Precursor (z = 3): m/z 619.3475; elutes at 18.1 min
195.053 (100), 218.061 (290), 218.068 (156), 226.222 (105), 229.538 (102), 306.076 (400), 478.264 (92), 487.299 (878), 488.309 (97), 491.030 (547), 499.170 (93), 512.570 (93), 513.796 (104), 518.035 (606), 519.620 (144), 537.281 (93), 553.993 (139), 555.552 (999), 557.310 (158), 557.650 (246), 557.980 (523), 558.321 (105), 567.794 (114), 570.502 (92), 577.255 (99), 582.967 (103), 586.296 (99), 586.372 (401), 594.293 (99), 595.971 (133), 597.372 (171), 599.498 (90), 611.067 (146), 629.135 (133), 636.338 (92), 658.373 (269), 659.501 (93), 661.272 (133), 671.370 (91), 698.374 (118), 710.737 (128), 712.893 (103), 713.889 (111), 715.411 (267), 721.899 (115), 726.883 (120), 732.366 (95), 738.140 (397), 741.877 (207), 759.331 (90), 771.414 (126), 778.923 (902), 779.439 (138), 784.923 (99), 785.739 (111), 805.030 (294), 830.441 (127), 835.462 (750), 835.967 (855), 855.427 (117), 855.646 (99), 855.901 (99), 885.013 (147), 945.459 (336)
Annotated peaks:
| m/z | ion |
|---|---|
| 487.299 | y4 |
| 586.372 | y5 +V |
| 715.411 | y6 +E |
| 830.441 | y7 +D |
| 945.459 | y8 +D |
| 537.281 | y9++ +K |
| 721.899 | y12++ +QKL |
| 778.923 | y13++ +N |
| 519.620 | y13+++ |
| 835.462 | y14++ +I |
| 557.310 | y14+++ |
| 885.013 | y15++ +V |
| 513.796 | b9++ |
| 784.923 | b14++ |
| 698.374 | y6-NH3 |
| 712.893 | y12-H2O++ |
| 835.967 | y14++ iso1 |
Shortlist: {"SVINQKLKDDEVAQLR": "near certain, 99%"}
PTMs: none | Molecular formula: C79H138N24O27 | Calculated monoisotopic mass: 1855.0163 Da | Mass error: +2.3 ppm | Matched intensity: 39% | From protein: L-lactate dehydrogenase B chain (Ldhb, P16125) | Location: 303-318 | Protein's organism: Mus musculus | Precursor neutral mass: 1855.021 Da

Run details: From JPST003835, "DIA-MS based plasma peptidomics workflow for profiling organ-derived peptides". Taxonomy: Mus musculus. Conditions of this sample: material: kidney; extract: endogenous peptide extract. Prep note: protease digestion skipped. Note that the instrument was timsTOF HT.